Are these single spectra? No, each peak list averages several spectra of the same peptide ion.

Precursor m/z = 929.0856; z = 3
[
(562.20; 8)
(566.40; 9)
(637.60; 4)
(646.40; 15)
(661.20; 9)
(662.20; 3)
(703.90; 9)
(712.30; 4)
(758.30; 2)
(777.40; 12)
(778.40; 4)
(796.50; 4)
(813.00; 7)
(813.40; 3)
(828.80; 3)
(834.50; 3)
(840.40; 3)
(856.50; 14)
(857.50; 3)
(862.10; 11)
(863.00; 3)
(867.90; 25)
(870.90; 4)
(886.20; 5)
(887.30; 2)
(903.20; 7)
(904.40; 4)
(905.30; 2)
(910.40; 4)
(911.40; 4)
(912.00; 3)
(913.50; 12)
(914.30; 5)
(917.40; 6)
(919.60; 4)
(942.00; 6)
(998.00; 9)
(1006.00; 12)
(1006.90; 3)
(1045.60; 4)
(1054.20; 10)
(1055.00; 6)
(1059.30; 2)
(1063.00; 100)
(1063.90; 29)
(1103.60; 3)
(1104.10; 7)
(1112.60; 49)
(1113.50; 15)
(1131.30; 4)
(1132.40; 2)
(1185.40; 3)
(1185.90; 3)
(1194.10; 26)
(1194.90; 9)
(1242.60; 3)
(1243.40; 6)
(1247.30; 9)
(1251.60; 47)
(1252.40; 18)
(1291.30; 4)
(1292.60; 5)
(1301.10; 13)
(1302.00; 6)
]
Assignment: ALVDYVNQGNSAFDC[+57.0215]PGHQGGEFFR
Probability correct: 99%
Molecular formula: C122H173N35O39S | Monoisotopic mass: 2784.2351 Da | Share of listed intensity explained: 58% | Protein's organism: Escherichia coli
Peak assignments: y19++ at 1063.00; y20++ at 1112.60; y22++ at 1251.60; y21++ at 1194.10; y11++ at 646.40; y15++ at 856.50; y23++ at 1301.10; y13++ at 777.40; y18++ at 1006.00; y16++ at 913.50; y10++ at 566.40; y12++ at 703.90; b6 at 661.20; b5 at 562.20; b8 at 903.20; y17++ at 942.00; y11 at 1291.30; y10 at 1131.30; y6 at 712.30; y7 at 840.40; b6 M+1 at 662.20; b7-NH3 at 758.30; y10 M+1 at 1132.40

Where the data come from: The sample material stems from Escherichia coli. MS/MS fragmentation: CID. Expect fragment mass errors of up to 0.5 m/z.